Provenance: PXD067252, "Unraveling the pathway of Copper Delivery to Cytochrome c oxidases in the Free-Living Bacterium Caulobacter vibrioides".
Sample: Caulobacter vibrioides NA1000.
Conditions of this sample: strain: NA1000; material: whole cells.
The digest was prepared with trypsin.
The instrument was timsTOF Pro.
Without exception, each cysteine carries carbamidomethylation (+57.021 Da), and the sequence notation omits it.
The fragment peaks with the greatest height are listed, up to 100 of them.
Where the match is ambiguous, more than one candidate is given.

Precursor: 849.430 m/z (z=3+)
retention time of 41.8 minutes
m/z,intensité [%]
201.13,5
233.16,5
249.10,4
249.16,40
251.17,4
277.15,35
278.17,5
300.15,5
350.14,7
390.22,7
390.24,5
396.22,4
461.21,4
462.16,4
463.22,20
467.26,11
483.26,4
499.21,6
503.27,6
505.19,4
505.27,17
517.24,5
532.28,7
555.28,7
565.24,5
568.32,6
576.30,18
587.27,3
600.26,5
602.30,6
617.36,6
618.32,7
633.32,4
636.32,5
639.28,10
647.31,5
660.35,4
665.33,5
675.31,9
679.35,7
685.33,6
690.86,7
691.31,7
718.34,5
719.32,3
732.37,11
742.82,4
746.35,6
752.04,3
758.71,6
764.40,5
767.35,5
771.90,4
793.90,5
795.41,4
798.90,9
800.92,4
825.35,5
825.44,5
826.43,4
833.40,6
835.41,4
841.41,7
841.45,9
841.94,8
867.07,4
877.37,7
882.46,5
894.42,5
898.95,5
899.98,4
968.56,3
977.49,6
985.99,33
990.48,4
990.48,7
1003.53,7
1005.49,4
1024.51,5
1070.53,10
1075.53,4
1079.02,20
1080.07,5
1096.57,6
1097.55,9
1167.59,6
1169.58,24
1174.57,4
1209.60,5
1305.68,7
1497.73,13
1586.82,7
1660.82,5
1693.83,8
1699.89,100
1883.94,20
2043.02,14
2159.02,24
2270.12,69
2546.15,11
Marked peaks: a2 249.16, b2 277.15, int IDA 300.15, y3 390.22, b3 390.24, b4 505.27, b5 576.30, b7-H2O 732.37, y15++ 798.90, y7 825.44, y8 882.46, y17++ 898.95, y19-NH3++ 977.49, y19++ 985.99, b21-NH3++ 1070.53, b21++ 1079.02, y10 1096.57, y11 1167.59, y18 1883.94, y22 2270.12
Assignment: YLIDASSVTGQMIAVDGGQHLGWK, 0.99
Formula: C113H176N30O35S
Theoretical neutral mass: 2545.2635 Da
Matched intensity: 35%
Backbone bonds with an ion: 12 of 23
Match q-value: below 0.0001
Protein: SDR pteridine reductase (CCNA_00422, A0A0H3C5D6)
Organism: Caulobacter vibrioides
Order not fixed by the main ion series: Y1-L2, V8-T9, G10-I13, V15-D16, G18-L21, G22-K24